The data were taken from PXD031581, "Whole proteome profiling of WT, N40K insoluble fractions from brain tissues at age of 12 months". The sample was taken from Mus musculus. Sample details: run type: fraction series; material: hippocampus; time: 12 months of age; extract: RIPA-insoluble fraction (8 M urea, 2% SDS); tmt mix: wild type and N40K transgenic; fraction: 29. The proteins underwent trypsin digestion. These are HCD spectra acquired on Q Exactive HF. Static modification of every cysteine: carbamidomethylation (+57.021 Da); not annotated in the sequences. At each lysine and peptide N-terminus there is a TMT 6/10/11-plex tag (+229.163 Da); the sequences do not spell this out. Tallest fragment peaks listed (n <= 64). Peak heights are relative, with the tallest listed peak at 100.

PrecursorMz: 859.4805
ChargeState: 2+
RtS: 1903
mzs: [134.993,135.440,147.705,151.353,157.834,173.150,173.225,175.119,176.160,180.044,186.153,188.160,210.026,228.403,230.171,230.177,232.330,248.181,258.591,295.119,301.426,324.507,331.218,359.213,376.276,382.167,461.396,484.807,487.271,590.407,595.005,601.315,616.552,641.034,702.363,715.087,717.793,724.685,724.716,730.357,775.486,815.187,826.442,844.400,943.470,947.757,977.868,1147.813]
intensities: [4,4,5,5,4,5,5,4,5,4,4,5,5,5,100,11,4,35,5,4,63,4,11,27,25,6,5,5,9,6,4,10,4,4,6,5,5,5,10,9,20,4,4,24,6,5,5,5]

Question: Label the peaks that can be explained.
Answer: 376.276 = y1 +K | 590.407 = y3 +TL | 775.486 = y5 +GQ | 359.213 = b1 +E | 487.271 = b2 +Q | 601.315 = b3 +N | 730.357 = b4 +E | 844.400 = b5 +N | 943.470 = b6 +V | 331.218 = a1 | 702.363 = a4 | 230.171 = intact tag

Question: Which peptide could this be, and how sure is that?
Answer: EQNENVGQTLK - very strong